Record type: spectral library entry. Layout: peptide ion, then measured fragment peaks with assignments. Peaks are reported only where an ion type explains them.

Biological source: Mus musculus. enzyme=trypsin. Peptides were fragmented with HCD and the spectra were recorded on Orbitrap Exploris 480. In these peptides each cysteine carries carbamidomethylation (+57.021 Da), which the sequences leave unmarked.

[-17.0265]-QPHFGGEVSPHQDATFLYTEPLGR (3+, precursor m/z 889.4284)
110.0713/4080 immonium H, 346.1507/5536 b3, 442.2782/5116 y4, 465.2238/3290 a4, 493.2212/3451 b4,
550.2391/2031 b5, 571.3204/1679 y5, 578.7614/2714 b11++, 642.7946/3404 b12++, 672.3666/5146 y6,
700.3068/6339 b13++, 735.8262/6321 b14++, 736.3174/7237 b7, 777.3434/5063 b15-H2O++, 786.3444/3904 b15++,
820.0668/2278 y22+++, 835.4297/9999 y7, 850.8791/2905 b16-H2O++, 859.8897/2359 b16++, 872.9354/5003 y15++,
883.4247/2278 prec-H2O+++, 883.7587/5431 prec-NH3+++, 904.3954/2068 b9-H2O, 916.4251/4444 b17++, 922.4138/2732 b9,
948.5174/5604 y8, 1087.5276/4448 y20++, 1095.5984/5018 y9, 1161.0607/2453 y21++, 1196.6327/4842 y10,
1267.6783/3335 y11, 1382.6842/4117 y12, 1510.7467/3329 y13
Certainty: 99%

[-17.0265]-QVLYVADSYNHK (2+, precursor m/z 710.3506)
110.0714/1765 immonium H, 129.1023/1942 y1-H2O, 136.0757/9999 immonium Y, 147.1127/1929 y1, 324.1924/2368 b3,
487.2542/3120 b4, 548.7567/859 y9++, 648.3077/1863 y5, 763.3366/2672 y6, 834.3731/7580 y7,
933.4465/4831 y8, 1096.5076/1483 y9
Certainty: 99%